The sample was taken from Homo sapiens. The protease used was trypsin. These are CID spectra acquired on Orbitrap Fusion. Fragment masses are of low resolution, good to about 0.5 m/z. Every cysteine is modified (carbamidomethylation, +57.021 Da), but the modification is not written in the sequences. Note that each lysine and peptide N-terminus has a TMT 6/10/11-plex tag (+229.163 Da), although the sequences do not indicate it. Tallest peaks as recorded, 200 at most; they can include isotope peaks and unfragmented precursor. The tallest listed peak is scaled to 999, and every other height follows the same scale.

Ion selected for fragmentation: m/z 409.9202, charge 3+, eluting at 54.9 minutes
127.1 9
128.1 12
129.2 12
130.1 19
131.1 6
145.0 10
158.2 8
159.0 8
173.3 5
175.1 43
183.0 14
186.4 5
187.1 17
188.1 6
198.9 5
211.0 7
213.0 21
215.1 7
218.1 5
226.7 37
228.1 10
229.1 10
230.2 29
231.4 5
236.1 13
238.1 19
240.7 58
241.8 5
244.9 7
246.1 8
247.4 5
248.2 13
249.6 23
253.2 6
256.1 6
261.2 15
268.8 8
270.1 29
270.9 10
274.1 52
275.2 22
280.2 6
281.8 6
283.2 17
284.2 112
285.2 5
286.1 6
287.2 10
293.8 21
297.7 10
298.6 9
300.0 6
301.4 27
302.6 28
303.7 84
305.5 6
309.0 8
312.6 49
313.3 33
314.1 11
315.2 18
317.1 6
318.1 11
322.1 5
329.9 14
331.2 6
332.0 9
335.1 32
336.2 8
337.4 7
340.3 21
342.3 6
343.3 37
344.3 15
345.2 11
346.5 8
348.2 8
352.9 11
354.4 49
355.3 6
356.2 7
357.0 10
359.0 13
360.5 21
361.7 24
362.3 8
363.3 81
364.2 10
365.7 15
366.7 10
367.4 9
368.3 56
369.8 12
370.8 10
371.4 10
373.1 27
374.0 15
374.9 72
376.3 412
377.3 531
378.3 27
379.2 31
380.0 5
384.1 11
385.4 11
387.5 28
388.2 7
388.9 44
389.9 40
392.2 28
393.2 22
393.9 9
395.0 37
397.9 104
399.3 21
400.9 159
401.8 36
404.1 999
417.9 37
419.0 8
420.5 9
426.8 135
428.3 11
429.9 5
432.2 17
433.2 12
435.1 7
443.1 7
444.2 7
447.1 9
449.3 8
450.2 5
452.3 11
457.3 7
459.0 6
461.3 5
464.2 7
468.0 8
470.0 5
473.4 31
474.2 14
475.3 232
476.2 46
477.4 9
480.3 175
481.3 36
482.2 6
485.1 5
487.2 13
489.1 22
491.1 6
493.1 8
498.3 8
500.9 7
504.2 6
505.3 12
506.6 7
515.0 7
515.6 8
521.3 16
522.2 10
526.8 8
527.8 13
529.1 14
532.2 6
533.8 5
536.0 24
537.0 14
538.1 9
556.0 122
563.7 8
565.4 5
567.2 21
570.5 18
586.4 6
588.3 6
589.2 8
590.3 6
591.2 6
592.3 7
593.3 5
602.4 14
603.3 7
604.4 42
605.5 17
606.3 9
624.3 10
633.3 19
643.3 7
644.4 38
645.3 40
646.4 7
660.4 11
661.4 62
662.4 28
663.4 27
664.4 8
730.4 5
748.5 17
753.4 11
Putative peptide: LHSGEVK, probability 99%
Modifications: only the fixed ones
Formula: C49[13C]8H96N12[15N]2O15
Theoretical neutral mass: 1226.7389 Da
Error: -0.1 ppm
Bonds covered: 6 of 6
From protein: WD repeat and coiled-coil-containing protein (WDCP, Q9H6R7)
Position in protein: 41-47
Observed mass: 1226.739 Da
Stretches of unproven order: none
Matched peaks:
parent-H2O(3+)	404.1
b5(2+)	377.3
y1	376.3
y2	475.3
b2	480.3
b6(2+)	426.8
b3(2+)	284.2
b4-H2O(2+)	303.7
y4	661.4
y2 M+1	476.2
y3	604.4
b1	343.3
b2 M+1	481.3
y4 M+1	662.4
y3 M+1	605.5